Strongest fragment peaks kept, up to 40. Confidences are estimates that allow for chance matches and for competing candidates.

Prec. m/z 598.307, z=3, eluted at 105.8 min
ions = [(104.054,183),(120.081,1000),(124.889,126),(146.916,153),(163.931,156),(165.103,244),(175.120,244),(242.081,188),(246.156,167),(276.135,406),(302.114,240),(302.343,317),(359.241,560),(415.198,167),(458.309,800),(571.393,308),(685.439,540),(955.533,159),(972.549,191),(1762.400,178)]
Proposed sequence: FQWDIMGTENLVIAR, 0.99
Formula: C81H125N21O23S
Backbone bonds with an ion: 8 of 14
Taxon: Saccharomyces cerevisiae
Matched peaks:
m/z 104.05: immonium M
m/z 120.08: immonium F
m/z 175.12: y1
m/z 246.16: y2
m/z 276.14: b2
m/z 302.11: int. WD
m/z 359.24: y3
m/z 415.20: int. WDI
m/z 458.31: y4
m/z 571.39: y5
m/z 685.44: y6
m/z 972.55: y9

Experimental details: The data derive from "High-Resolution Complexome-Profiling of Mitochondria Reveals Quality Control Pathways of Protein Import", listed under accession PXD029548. This one is from Saccharomyces cerevisiae. Sample conditions: material: isolated mitochondria; extract: digitonin-solubilised protein complexes, blue native gel slice; fraction: gel slice 113. Enzyme used for proteolysis: trypsin. The mass spectrometer was Orbitrap Exploris 480.